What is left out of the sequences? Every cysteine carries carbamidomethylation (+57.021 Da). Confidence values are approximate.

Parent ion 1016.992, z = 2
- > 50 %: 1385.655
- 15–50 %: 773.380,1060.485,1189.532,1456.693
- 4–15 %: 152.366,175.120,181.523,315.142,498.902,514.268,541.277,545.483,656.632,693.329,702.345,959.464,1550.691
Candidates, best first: {"ATLGSFAPVETADAPSVEDR": "90%"}
PTMs: none
Elemental formula: C87H137N23O33
Theoretical neutral mass: 2031.9749 Da
Intensity explained: 75%
Backbone bonds with an ion: 7 of 19
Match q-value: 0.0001
Species: Toxoplasma gondii
Interpreted peaks: y1 at 175.120, y13 2+ at 693.329, y6 at 702.345, y7 at 773.380, y10 at 1060.485, y11 at 1189.532, y13 at 1385.655, y14 at 1456.693

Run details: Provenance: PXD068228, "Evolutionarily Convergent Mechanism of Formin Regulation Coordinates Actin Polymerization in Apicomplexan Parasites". The biological material was derived from Toxoplasma gondii ME49. Recorded for this sample: strain: ME49; extract: in-gel tryptic digest. Digested with trypsin. Instrument | Orbitrap Eclipse.